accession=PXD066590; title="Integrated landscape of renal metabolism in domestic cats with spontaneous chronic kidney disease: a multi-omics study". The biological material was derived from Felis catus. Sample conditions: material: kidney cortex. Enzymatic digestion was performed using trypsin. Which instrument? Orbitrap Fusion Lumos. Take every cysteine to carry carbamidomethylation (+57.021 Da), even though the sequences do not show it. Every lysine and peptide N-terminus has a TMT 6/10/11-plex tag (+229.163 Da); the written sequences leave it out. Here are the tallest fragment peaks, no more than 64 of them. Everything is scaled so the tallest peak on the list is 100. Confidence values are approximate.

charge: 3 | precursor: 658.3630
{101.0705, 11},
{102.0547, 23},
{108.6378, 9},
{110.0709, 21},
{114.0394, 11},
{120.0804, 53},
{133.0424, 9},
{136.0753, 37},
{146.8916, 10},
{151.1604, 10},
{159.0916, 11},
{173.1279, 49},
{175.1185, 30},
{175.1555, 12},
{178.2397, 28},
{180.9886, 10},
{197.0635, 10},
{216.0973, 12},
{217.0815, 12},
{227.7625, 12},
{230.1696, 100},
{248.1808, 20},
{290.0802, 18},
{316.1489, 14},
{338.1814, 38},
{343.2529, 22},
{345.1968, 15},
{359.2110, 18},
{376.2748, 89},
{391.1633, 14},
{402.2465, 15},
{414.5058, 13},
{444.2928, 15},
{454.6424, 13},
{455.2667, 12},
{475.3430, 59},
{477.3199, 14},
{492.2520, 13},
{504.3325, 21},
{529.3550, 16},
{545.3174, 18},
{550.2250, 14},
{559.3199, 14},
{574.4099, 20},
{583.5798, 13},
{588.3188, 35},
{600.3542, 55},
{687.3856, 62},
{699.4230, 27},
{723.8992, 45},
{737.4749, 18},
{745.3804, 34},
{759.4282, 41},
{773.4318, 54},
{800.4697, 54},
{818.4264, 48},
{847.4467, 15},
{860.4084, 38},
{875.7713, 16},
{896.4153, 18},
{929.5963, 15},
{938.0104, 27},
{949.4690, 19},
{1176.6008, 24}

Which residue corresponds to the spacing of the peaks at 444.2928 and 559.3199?
Gap of 115.0271 observed, consistent with residue mass 115.0269 for aspartate (D).

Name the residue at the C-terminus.
The residue is arginine (R).

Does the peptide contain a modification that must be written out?
No modifications to list.

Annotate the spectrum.
230.17 [tag ion]; 687.39 [b5]; 800.47 [b6]; 860.41 [y8]; 588.32 [b4]; 745.38 [y7]; 175.12 [y1]; 102.05 [immonium E]; 359.21 [b1]; 444.29 [y4]; 559.32 [y5]

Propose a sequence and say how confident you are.
EATGVLLSIDGEDGIVR - almost certain, 99%